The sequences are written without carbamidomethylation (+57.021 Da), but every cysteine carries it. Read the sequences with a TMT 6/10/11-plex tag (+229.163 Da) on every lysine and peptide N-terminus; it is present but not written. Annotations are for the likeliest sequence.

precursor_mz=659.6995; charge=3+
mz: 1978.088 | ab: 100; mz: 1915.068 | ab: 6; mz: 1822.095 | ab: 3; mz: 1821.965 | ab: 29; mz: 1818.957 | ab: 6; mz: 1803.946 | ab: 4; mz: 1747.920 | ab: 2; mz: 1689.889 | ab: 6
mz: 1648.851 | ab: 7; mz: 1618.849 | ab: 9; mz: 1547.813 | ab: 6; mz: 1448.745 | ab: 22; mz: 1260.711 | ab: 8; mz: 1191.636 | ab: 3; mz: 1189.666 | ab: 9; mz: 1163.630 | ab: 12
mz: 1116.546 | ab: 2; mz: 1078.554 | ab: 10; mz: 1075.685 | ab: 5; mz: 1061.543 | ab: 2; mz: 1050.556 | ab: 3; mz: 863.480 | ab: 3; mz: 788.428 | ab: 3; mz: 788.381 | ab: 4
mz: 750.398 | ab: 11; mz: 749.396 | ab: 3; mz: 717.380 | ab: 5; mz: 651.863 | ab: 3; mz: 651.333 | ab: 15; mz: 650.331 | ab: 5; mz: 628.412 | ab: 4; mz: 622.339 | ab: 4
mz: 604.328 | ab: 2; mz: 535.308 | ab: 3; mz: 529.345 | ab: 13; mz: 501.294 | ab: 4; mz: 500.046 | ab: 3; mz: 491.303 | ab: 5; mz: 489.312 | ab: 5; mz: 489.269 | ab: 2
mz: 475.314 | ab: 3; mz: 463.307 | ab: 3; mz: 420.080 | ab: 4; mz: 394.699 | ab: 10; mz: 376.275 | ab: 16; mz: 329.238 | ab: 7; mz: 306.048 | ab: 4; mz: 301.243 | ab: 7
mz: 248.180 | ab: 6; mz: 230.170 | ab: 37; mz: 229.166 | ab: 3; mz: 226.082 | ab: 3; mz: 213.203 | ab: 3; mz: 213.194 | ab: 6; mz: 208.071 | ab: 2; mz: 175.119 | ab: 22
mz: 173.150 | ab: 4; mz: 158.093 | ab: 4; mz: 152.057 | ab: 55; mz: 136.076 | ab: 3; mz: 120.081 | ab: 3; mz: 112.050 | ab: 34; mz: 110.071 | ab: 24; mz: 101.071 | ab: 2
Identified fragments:
m/z 175.119: y1
m/z 529.345: y5
m/z 788.428: y8
m/z 1260.711: y10
m/z 1648.851: y13
m/z 329.238: b1
m/z 489.269: b2
m/z 717.380: b4
m/z 1189.666: b6
m/z 1448.745: b9
m/z 1547.813: b10
m/z 1618.849: b11
m/z 1689.889: b12
m/z 158.093: y1-17
m/z 622.339: y10-17^2+
m/z 301.243: a1
m/z 230.170: tag ion
ID: VCIDKDSGDVAALR
Match confidence: almost certain
Modified residues: only the fixed ones | Matched intensity: 28% | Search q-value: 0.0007 | Protein: Signal transducer and activator of transcription 3 (STAT3, P40763) | Protein positions: 366-379 | Protein's organism: Homo sapiens | Neutral mass: 1976.077 Da | Order not shown by the fragments: I3-D4, K5-D6, S7-D9

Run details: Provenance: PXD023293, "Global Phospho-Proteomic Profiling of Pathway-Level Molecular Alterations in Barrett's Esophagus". Sample organism: Homo sapiens. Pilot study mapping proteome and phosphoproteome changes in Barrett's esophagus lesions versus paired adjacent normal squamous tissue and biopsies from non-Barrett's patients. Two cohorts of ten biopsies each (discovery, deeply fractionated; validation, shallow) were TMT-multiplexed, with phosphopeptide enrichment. Sample conditions: material: esophageal biopsy; multiplexed: Barrett's esophagus, paired adjacent normal and non-Barrett's control biopsies. Proteolysis: trypsin. Acquisition instrument: Q Exactive HF-X. Processing: isotope clusters collapsed and converted to charge 1; other peaks left as measured.